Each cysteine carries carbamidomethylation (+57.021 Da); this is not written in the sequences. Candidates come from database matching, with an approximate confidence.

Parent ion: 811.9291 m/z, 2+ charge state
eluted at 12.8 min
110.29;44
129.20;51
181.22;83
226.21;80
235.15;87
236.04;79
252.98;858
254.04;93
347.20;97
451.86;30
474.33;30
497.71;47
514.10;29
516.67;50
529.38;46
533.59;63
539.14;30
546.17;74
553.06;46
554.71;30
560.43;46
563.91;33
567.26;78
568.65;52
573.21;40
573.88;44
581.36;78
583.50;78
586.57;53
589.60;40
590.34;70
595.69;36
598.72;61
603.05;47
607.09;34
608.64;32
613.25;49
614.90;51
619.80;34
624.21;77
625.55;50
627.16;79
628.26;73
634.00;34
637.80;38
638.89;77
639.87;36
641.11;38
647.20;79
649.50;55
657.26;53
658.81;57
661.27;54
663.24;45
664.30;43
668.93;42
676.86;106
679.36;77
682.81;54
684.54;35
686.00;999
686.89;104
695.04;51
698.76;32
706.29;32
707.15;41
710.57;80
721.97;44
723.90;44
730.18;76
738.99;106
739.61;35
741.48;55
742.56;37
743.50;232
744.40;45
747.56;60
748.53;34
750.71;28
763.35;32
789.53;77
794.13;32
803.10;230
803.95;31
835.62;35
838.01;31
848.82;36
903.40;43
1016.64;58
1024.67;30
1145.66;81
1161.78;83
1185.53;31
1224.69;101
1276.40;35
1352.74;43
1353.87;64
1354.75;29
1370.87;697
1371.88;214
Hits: {"HDPKELNKQADSIK": "near certain, 99%"}
Elemental formula: C69H115N21O24
Precursor error: +0.8 ppm
Share of listed intensity explained: 51%
Backbone bonds with an ion: 9 of 13
Measured neutral mass: 1621.844 Da
Explained peaks: 129.20 y1-H2O, 235.15 b2-H2O, 252.98 b2, 347.20 y3, 590.34 b5-NH3, 661.27 y6, 676.86 y12-H2O²⁺, 686.00 y12²⁺, 738.99 b13²⁺, 743.50 y13²⁺, 789.53 y7, 803.10 precursor-H2O²⁺, 1016.64 y9, 1145.66 y10, 1161.78 b10, 1352.74 y12-H2O, 1353.87 y12-NH3, 1354.75 y12-NH3 M+1, 1370.87 y12, 1371.88 y12 M+1

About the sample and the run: Sample: Methylorubrum extorquens PA1. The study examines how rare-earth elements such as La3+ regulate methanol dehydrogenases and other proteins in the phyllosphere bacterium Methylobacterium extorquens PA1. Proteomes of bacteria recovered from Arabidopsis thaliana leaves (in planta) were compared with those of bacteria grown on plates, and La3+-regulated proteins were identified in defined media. Conditions of this sample: strain: PA1; material: bacterial cells. The digesting enzyme was trypsin. Which instrument and fragmentation? Orbitrap Fusion and HCD. The fragment scans are low resolution (about ±0.5 m/z).